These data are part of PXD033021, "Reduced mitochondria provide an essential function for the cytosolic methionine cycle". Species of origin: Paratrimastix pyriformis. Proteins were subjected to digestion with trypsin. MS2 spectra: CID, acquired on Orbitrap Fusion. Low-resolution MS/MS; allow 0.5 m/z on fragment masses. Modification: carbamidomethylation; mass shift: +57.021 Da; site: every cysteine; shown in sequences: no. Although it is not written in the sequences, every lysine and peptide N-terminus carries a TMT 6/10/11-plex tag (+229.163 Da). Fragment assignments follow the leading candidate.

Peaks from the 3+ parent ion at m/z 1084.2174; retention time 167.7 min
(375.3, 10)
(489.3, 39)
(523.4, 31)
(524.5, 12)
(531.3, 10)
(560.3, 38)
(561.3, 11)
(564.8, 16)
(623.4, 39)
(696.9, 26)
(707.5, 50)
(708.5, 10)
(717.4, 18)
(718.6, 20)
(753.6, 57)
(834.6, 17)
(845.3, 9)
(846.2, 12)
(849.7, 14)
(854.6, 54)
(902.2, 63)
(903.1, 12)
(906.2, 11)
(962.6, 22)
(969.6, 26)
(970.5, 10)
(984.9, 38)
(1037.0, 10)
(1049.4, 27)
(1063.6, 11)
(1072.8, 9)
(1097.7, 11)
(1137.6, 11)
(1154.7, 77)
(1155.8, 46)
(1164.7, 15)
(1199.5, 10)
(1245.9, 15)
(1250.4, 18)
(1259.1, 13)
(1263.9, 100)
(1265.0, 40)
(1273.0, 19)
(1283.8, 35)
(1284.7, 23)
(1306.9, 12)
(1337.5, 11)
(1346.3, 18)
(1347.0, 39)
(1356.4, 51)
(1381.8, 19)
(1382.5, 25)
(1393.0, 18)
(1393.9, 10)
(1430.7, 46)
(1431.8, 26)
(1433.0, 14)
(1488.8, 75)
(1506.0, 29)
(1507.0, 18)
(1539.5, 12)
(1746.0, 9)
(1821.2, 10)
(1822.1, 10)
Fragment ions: 375.3 y3 +VTR | 489.3 y4 +N | 560.3 y5 +A | 707.5 y6 +F | 854.6 y7 +F | 969.6 y8 +D | 1097.7 y9 +Q | 1154.7 y10 +G | 1283.8 y11 +E | 1430.7 y12 +F | 1746.0 y15 +DSL | 531.3 b3 +TLS | 834.6 b6 +TTT | 962.6 b7 +Q | 1063.6 b8 +T | 1164.7 b9 +T | 1393.0 b11 +VE | 1506.0 b12 +I | 753.6 b12++ | 1821.2 b15 +DSL | 984.9 b16++ +F | 1049.4 b17++ +E | 1199.5 b20++ +GQD | 1273.0 b21++ +F | 1346.3 b22++ +F | 1381.8 b23++ +A | 1137.6 y10-NH3 | 1245.9 b10-H2O | 902.2 b15-H2O++ | 1337.5 b22-H2O++ | 1263.9 b10 or b21-H2O++ | 561.3 y5 isotope | 708.5 y6 isotope | 970.5 y8 isotope | 1155.8 y10 isotope | 1284.7 y11 isotope | 1393.9 b11 isotope | 1431.8 y12 isotope | 1507.0 b12 isotope | 1822.1 b15 isotope
Top hit: TLSTTTQTTVEIDSLFEGQDFFANVTR
Confidence in the match: very high
PTMs: only the fixed ones
Formula: C140[13C]4H225N34[15N]O50
Mass error: +1.8 ppm
Explained intensity: 67%
Backbone bonds with an ion: 17 of 26
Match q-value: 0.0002
Precursor neutral mass: 3249.630 Da